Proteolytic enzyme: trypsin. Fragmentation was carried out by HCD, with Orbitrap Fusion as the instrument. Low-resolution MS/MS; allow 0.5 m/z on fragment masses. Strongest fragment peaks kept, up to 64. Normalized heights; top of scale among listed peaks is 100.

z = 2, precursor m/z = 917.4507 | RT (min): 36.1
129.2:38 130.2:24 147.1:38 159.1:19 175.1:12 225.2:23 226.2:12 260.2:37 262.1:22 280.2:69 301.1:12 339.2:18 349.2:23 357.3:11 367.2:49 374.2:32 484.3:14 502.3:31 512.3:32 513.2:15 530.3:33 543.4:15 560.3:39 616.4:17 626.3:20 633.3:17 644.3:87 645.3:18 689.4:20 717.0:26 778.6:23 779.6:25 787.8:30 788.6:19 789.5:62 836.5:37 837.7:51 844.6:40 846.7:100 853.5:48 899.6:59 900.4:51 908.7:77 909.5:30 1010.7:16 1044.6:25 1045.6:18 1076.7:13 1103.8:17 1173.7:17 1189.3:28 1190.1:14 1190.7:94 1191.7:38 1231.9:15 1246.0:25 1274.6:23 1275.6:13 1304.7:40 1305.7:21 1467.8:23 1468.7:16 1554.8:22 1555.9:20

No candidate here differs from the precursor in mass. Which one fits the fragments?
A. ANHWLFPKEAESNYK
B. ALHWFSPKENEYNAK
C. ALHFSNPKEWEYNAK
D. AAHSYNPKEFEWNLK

Answer: D
b and y ions with a match: 3 for A, 3 for B, 3 for C and 18 for D.

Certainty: confident
Peak assignments: y13^2 (846.7) | y9 (1190.7) | b6 (644.3) | precursor-18^2 (908.7) | b3 (280.2) | b4 (367.2) | b14^2 (844.6) | y10 (1304.7) | y4 (560.3) | y1-18 (129.2) | y1 (147.1) | y9 M+1 (1191.7) | y2 (260.2) | y6 (836.5) | b5 (530.3) | b5-18 (512.3) | y3 (374.2) | a5 (502.3) | b11 (1274.6) | y11 (1467.8) | b4-18 (349.2) | y12 (1554.8) | b3-18 (262.1) | y10 M+1 (1305.7) | y5 (689.4) | y12 M+1 (1555.9) | b6-18 (626.3) | Imm-W (159.1) | a4 (339.2) | b6 M+1 (645.3) | y9-17 (1173.7) | a6 (616.4) | y11 M+1 (1468.7) | y4-17 (543.4) | b5-18 M+1 (513.2) | b11 M+1 (1275.6) | y8-17 (1076.7) | y3-17 (357.3)